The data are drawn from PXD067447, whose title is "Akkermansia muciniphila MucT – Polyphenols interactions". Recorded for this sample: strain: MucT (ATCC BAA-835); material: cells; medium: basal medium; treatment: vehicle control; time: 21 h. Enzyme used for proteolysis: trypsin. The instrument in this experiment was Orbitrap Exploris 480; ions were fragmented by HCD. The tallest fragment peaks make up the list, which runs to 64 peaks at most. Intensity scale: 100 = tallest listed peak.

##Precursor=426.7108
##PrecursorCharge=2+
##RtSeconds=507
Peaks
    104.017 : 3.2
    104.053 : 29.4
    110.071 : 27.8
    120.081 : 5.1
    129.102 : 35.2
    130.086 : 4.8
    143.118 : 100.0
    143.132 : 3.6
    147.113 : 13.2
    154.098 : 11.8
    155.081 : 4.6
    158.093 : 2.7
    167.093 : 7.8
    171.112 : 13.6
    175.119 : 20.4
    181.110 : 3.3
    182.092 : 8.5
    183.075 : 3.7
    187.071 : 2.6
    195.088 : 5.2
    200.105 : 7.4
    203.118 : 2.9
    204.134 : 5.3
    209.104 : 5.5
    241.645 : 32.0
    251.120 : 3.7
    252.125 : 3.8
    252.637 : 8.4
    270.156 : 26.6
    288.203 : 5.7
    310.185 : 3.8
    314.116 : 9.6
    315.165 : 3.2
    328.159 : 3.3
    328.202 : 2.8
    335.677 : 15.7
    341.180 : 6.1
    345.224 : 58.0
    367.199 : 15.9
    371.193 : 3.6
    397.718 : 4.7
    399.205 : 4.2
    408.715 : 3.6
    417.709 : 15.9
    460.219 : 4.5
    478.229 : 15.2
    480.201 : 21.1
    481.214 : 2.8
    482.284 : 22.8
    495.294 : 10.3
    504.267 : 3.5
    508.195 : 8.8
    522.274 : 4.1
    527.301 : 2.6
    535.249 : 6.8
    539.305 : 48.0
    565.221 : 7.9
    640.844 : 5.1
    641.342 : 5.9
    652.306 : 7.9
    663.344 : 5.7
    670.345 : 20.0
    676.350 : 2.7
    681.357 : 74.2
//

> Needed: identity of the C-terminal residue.
R = arginine.

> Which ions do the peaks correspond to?
GL-CO internal 143.118
y3 345.224
y5 539.305
y4++ 241.645
Imm-M 104.053
Imm-H 110.071
y5++ 270.156
y4 482.284
a5 480.201
y1 175.119
y6 670.345
p-H2O++ 417.709
y6++ 335.677
GL internal 171.112
b3 314.116
b5 508.195
b6 565.221
GH-CO internal 167.093
y2 288.203
GH internal 195.088
a2 155.081
y5-NH3 522.274
b2 183.075
y7++ 371.193
y3-NH3 328.202
y1-NH3 158.093

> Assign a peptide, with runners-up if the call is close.
(-17.03)-QAMGHGLR
Estimated confidence: near certain

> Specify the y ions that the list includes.
y1, y2, y3, y4, y5, y6 and y7.

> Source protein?
Small ribosomal subunit protein uS11 (rpsK, B2UNG4), residues 127 to 134.